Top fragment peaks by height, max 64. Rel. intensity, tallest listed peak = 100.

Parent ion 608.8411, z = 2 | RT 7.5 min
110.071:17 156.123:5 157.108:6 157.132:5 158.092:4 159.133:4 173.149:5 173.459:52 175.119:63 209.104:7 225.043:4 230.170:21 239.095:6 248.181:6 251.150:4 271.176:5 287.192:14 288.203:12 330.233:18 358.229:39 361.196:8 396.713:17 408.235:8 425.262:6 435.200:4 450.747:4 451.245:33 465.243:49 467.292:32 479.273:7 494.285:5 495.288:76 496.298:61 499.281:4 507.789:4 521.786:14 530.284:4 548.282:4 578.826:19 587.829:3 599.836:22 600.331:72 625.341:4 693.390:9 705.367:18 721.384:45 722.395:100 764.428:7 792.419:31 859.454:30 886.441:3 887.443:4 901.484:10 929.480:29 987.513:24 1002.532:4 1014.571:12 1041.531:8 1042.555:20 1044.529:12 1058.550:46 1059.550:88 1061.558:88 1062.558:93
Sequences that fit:
1) [+229.1629]-GAHPEAHLR, probability 99%
Precursor mass error: +0.1 ppm; Bonds covered: 8 of 8; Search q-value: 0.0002; From protein: N-acetylglucosamine-6-phosphate deacetylase (AMDHD2, Q9Y303); Location: 153-161; Protein's organism: Homo sapiens
Labelled peaks:
110.07 → H immonium
157.11 → y1-H2O
158.09 → y1-NH3
175.12 → y1
209.10 → internal AH
230.17 → tag ion
251.15 → internal HL
271.18 → y2-NH3
287.19 → b1
288.20 → y2
330.23 → a2
358.23 → b2
361.20 → b5++
396.71 → b6++
408.24 → y3-NH3
425.26 → y3
435.20 → internal AHPE
465.24 → b7++
467.29 → a3
479.27 → y4-NH3
495.29 → b3
496.30 → y4
521.79 → b8++
548.28 → internal PEAHL
599.84 → precursor-H2O++
600.33 → precursor-NH3++
625.34 → y5
693.39 → a5
705.37 → y6-NH3
721.38 → b5
722.40 → y6
764.43 → a6
792.42 → b6
859.45 → y7
901.48 → a7
929.48 → b7
1014.57 → a8
1042.56 → b8

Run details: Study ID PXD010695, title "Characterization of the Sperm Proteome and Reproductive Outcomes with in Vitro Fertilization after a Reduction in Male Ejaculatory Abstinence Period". The sample derives from Homo sapiens. Sample conditions: material: sperm from semen; clinical group: normal. The protease used was trypsin. Measured on Orbitrap Fusion (HCD).